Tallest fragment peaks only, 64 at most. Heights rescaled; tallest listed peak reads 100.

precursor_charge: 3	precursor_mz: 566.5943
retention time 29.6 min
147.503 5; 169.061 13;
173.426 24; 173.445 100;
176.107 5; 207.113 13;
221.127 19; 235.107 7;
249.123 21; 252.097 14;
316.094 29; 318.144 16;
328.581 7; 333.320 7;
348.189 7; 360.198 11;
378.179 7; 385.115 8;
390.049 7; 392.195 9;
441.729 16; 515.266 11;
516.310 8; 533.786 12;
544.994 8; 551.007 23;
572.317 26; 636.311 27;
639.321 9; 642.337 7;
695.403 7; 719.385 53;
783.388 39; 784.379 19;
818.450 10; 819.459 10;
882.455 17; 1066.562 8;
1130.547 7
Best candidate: EGM(ox)SFTFVFGKEM(ox)R [fairly high, 90%]
Modifications: oxidation on M3 and oxidation on M13
Molecular formula: C75H112N18O23S2
Backbone bonds with an ion: 6 of 13
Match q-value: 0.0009
Protein: ATP-dependent RNA helicase CshA (CD630_07610, Q189V7)
Organism: Clostridioides difficile
Observed mass: 1696.761 Da
Assigned peaks:
147.503 5 = ?; 169.061 13 = b2-H2O+;
173.426 24 = ?; 173.445 100 = ?;
176.107 5 = ?; 207.113 13 = ?;
221.127 19 = ?; 235.107 7 = ?;
249.123 21 = ?; 252.097 14 = ?;
316.094 29 = b3-H2O+; 318.144 16 = ?;
328.581 7 = ?; 333.320 7 = ?;
348.189 7 = ?; 360.198 11 = y6-CH4SO++;
378.179 7 = ?; 385.115 8 = ?;
390.049 7 = ?; 392.195 9 = y6++;
441.729 16 = y7++; 515.266 11 = y8++;
516.310 8 = ?; 533.786 12 = ?;
544.994 8 = ?; 551.007 23 = ?;
572.317 26 = y5-CH4SO+; 636.311 27 = y5+;
639.321 9 = y10++; 642.337 7 = ?;
695.403 7 = ?; 719.385 53 = y6-CH4SO+;
783.388 39 = y6+; 784.379 19 = ?;
818.450 10 = y7-CH4SO+; 819.459 10 = ?;
882.455 17 = y7+; 1066.562 8 = y9-CH4SO+;
1130.547 7 = y9+

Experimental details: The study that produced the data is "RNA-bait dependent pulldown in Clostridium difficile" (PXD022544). The sample originates from Clostridioides difficile 630. Sample conditions: strain: 630; material: cell lysate; extract: RNA-bait pull-down eluate (streptavidin beads). The protein sample was treated with trypsin for digestion. The instrument in this experiment was Orbitrap Fusion; ions were fragmented by HCD.